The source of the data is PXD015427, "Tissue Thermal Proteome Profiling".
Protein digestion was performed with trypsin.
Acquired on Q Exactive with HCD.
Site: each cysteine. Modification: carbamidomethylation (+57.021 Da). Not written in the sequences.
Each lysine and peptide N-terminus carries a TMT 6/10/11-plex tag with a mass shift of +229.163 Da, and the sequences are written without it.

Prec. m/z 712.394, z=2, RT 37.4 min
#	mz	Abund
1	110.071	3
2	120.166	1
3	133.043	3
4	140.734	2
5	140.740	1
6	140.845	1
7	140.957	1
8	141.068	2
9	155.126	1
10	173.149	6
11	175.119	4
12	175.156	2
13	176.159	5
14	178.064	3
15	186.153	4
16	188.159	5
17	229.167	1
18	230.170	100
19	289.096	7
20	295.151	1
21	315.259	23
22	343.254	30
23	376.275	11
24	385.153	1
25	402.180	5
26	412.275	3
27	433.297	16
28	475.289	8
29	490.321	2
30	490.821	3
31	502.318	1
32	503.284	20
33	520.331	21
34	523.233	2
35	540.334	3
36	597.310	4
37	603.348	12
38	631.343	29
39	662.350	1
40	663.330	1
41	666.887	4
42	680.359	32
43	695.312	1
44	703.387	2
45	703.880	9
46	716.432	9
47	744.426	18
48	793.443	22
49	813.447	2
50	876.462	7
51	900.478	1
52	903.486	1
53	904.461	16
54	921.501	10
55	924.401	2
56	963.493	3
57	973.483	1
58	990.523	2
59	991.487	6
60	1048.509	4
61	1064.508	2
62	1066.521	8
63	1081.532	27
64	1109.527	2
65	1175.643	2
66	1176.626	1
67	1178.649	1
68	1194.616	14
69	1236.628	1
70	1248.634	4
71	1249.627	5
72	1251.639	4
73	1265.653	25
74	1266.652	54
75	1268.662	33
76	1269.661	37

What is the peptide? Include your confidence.
LCQLCSGK - 0.99

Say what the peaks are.
- 133.043: imm. C(cam)
- 230.170: cleaved tag
- 289.096: internal-CQ
- 315.259: a1
- 343.254: b1
- 376.275: y1
- 402.180: internal-CQL
- 433.297: y2
- 475.289: a2
- 502.318: y3-H2O
- 503.284: b2
- 520.331: y3
- 603.348: a3
- 631.343: b3
- 662.350: y4-H2O
- 663.330: y4-NH3
- 680.359: y4
- 703.387: precursor-H2O++
- 703.880: precursor-NH3++
- 716.432: a4
- 744.426: b4
- 793.443: y5
- 876.462: a5
- 903.486: y6-H2O
- 904.461: b5
- 921.501: y6
- 963.493: a6
- 973.483: b6-H2O
- 991.487: b6
- 1048.509: b7
- 1064.508: y7-NH3
- 1081.532: y7

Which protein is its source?
Inhibitor of carbonic anhydrase (Inhca, A0ABK0LXQ3), residues 292 to 299 (shared; other genes: 1).